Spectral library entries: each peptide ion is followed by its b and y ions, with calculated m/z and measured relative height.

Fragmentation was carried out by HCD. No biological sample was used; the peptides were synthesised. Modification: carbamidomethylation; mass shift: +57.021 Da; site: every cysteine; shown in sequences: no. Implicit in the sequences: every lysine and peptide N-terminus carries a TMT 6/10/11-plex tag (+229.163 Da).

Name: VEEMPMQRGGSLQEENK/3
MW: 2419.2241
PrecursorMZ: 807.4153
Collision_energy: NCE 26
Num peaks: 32
329.2386 68 b1
376.2757 71 y1
458.2812 43 b2
490.3187 46 y2
587.3238 91 b3
615.8123 17 b8++
619.3613 42 y3
644.3230 4 b9++
673.8649 4 y10++
716.3497 10 b11++
718.3643 100 b4
737.8942 6 y11++
748.4039 42 y4
772.8918 7 b12++
803.4144 4 y12++
815.4171 10 b5
836.9211 11 b13++
851.9409 55 y13++
876.4624 29 y5
901.4423 19 b14++
917.4611 58 y14++
946.4575 28 b6
965.9636 26 b15++
981.9824 38 y15++
989.5465 13 y6
1022.9851 19 b16++
1046.5037 72 y16++
1074.5161 15 b7
1076.5785 10 y7
1190.6215 37 y9
1230.6172 6 b8
1344.6602 6 b10

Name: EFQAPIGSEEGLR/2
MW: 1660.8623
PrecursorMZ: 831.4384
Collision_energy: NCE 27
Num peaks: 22
175.1190 27 y1
288.2030 100 y2
345.2245 21 y3
359.2128 29 b1
474.2671 14 y4
506.2812 14 b2
514.7722 2 y10++
603.3097 3 y5
634.3398 34 b3
705.3769 38 b4
747.3632 9 y7
802.4297 3 b5
860.4472 2 y8
915.5137 10 b6
957.5000 47 y9
972.5352 4 b7
1028.5371 21 y10
1059.5673 4 b8
1156.5957 12 y11
1188.6099 10 b9
1303.6641 27 y12
1317.6525 12 b10

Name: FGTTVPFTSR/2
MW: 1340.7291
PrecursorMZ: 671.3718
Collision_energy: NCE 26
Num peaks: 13
175.1190 38 y1
262.1510 8 y2
377.2386 43 b1
434.2601 12 b2
535.3077 14 b3
607.3198 39 y5
636.3555 27 b4
735.4238 100 b5
807.4359 9 y7
908.4836 16 y8
965.5051 55 y9
979.5450 16 b7
1080.5928 15 b8

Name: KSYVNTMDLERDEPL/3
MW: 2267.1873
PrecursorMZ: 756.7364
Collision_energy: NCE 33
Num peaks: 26
132.1019 2 y1
229.1547 49 y2
294.2177 7 b1++
337.7337 17 b2++
419.2654 63 b3++
468.7996 51 b4++
525.8210 61 b5++
576.3448 39 b6++
587.4281 4 b1
629.3253 13 y5
641.8651 17 b7++
699.3786 100 b8++
755.9207 14 b9++
758.3679 10 y6
820.4419 18 b10++
837.5234 6 b3
871.4520 39 y7
936.5919 6 b4
956.0059 4 b12++
986.4789 22 y8
1020.5272 14 b13++
1050.6348 5 b5
1117.5194 18 y9
1218.5671 10 y10
1332.6100 12 y11
1431.6785 5 y12

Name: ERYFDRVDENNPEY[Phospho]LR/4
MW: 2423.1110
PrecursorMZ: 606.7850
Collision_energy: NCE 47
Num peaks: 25
175.1190 100 y1
258.1606 28 b2++
288.2030 17 y2
339.6923 3 b3++
359.2128 20 b1
366.1961 24 b6+++
379.1677 17 y5++
413.2265 7 b4++
437.5612 59 b8+++
470.7399 68 b5++
480.5754 6 b9+++
515.3139 10 b2
518.5897 20 b10+++
531.2327 66 y3
548.7905 10 b6++
556.6040 15 b11+++
598.3247 8 b7++
655.8382 27 b8++
660.2753 47 y4
678.3773 5 b3
720.3595 5 b9++
757.3280 58 y5
777.3809 11 b10++
834.4024 10 b11++
940.4726 16 b5

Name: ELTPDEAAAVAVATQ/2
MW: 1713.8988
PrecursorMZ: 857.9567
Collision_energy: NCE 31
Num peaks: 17
147.0764 62 y1
248.1241 100 y2
319.1612 25 y3
359.2128 6 b1
418.2296 12 y4
472.2969 12 b2
489.2667 12 y5
573.3445 81 b3
785.4243 31 b5
914.4669 31 b6
985.5040 37 b7
1056.5410 50 b8
1127.5781 100 b9
1226.6466 69 b10
1297.6837 62 b11
1396.7521 31 b12
1467.7892 12 b13

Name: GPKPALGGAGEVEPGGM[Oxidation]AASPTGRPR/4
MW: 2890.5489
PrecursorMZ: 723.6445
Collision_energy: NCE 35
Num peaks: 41
175.1190 14 y1
243.1508 5 y4++
287.1917 7 b1
342.2010 12 y6++
371.2548 22 b3++
385.7170 7 y7++
419.7812 2 b4++
421.2356 5 y8++
455.2997 24 b5++
456.7541 8 y9++
485.2943 2 y4
511.8418 27 b6++
530.2719 1 y10++
540.3525 12 b7++
558.7826 1 y11++
568.8632 14 b8++
632.8925 16 b10++
635.8197 48 y13++
697.4138 79 b11++
741.5023 4 b3
746.9481 42 b12++
749.8752 7 y15++
770.4268 5 y7
811.4693 100 b13++
841.4639 3 y8
842.9072 3 y17++
869.1288 3 y25+++
878.4258 2 y18++
906.4863 4 b25+++
909.5922 1 b5
912.5010 30 y9
917.0172 7 b16++
935.4472 9 y20++
990.5349 1 b17++
991.9893 3 y21++
1022.6763 2 b6
1076.0342 4 y23++
1270.6321 1 y13
1393.8203 1 b11
1492.8888 1 b12
1621.9314 3 b13

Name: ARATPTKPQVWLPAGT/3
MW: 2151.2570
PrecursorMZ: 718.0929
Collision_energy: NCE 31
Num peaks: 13
120.0655 6 y1
177.0870 6 y2
229.1579 2 b2++
248.1241 4 y3
301.2073 2 b1
345.1768 53 y4
457.3084 3 b2
458.2609 5 y5
528.3455 1 b3
592.8794 29 b7++
629.3932 2 b4
641.4058 3 b8++
705.4351 100 b9++

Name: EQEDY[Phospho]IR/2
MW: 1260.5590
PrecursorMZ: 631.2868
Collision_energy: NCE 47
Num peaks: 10
175.1190 100 y1
288.2030 7 y2
359.2128 32 b1
487.2714 19 b2
531.2327 24 y3
616.3140 13 b3
646.2596 8 y4
731.3409 74 b4
775.3022 2 y5
974.3705 4 b5

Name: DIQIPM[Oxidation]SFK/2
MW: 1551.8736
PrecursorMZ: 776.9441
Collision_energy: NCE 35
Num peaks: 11
345.1971 50 b1
376.2757 21 y1
427.7358 3 y5++
458.2812 31 b2
523.3442 13 y2
586.3398 100 b3
610.3762 12 y3
699.4238 45 b4
796.4766 1 b5
854.4644 12 y5
967.5484 2 y6